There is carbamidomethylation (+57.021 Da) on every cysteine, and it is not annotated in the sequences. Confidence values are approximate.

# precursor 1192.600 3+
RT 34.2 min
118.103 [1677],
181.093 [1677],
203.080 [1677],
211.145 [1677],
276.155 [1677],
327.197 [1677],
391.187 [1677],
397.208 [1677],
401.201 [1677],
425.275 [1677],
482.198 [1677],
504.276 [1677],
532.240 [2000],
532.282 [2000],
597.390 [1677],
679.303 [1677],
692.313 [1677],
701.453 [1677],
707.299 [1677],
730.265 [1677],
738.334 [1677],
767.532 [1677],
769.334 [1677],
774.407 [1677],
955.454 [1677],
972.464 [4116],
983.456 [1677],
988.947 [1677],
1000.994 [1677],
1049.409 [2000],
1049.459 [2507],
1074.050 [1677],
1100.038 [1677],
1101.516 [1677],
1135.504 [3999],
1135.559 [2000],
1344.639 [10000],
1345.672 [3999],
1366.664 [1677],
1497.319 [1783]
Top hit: LEHPENDVDVPVPIEGYPTILLYPANGEIDEK (prob. 60%)
Ions assigned: 1344.639 -> b12 | 972.464 -> y9 | 1049.459 -> b9 | 276.155 -> y2 | 391.187 -> y3 | 397.208 -> int. PIEG | 425.275 -> int. PTIL | 504.276 -> y4 | 955.454 -> y9-NH3 | 1000.994 -> b18^2+

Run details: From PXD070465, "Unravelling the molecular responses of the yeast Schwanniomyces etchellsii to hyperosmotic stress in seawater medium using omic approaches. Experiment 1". Sample details: organism: Schwanniomyces etchellsii; strain: CECT 11406; material: yeast cells. Digestion was done with trypsin. MS instrument: TripleTOF 6600+.